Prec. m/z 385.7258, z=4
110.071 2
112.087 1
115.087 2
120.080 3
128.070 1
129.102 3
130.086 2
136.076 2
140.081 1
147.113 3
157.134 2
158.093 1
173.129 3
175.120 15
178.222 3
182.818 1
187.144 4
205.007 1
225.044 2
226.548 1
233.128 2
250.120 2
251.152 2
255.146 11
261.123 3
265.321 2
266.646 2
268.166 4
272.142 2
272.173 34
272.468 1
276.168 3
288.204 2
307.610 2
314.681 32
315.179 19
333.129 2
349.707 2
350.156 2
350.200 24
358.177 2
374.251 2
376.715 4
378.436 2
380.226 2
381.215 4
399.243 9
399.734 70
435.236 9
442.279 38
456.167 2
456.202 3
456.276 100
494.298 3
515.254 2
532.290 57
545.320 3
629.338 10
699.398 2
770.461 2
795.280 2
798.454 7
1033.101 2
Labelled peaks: 456.276 [b8++], 399.734 [b7++], 532.290 [y4], 272.173 [y2], 314.681 [b5++], 350.200 [b6++], 315.179 [y5++], 175.120 [y1], 255.146 [y2-NH3], 629.338 [y5], 435.236 [y3], 798.454 [b7], 261.123 [int PY], 136.076 [imm(Y)], 770.461 [a7], 266.646 [y4++], 233.128 [int PY-CO], 699.398 [b6], 358.177 [int PPY], 158.093 [y1-NH3], 112.087 [imm(R-NH3)]
Putative peptide: TRRVDAVIPPYPR 99%
PTMs: none
Calculated monoisotopic mass: 1538.8681 Da
Explained intensity: 75%
Bond coverage: 8 of 12
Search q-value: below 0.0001
Neutral mass: 1538.874 Da

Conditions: The digest was prepared with trypsin. Tandem mass spectra were obtained on Orbitrap Fusion Lumos by means of HCD fragmentation.